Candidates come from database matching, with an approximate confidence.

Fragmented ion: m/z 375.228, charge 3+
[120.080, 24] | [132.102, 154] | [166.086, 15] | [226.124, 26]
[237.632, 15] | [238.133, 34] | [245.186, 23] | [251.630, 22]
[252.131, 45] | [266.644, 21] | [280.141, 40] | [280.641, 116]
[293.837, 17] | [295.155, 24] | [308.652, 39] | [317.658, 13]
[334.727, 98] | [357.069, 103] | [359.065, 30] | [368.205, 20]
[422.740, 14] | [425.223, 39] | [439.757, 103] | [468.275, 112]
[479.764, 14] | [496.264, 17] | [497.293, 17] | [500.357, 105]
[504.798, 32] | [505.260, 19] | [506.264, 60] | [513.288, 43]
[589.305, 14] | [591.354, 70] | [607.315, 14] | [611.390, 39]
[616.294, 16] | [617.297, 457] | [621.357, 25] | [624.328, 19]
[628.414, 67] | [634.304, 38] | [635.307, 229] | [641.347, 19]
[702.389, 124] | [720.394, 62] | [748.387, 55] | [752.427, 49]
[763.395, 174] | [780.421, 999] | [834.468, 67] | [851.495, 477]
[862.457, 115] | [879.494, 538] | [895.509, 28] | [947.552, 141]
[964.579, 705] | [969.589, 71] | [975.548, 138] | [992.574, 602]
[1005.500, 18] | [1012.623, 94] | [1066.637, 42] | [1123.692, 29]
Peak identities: 780.421 [b7], 964.579 [a9], 992.574 [b9], 879.494 [b8], 851.495 [a8], 763.395 [b7-NH3], 132.102 [y1], 975.548 [b9-NH3], 862.457 [b8-NH3], 500.357 [y4], 969.589 [y8], 628.414 [y5], 752.427 [a7], 1066.637 [y9], 425.223 [b4], 611.390 [y5-NH3], 245.186 [y2], 368.205 [int PRN], 624.328 [b6], 496.264 [b5]
Rank 1: GPRNAQRVLL
How sure: 0.99
Calculated monoisotopic mass: 1122.6622 Da
Intensity explained: 63%
Backbone bonds with an ion: 8 of 9
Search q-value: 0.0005
Taxon: Homo sapiens
Neutral mass: 1122.662 Da

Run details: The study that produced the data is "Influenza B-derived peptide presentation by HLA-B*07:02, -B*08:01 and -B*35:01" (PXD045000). The sample under study is from Homo sapiens. Conditions of this sample: strain: C1R.B*07:02; material: B-lymphoblastoid cells; genotype: transfected with HLA-B*07:02; treatment: uninfected; extract: HLA class I peptides immunopurified with W6/32 antibody; fraction: pool 5. Peptides analyzed as is, no protease digest. The experiment used Q Exactive as its mass spectrometer.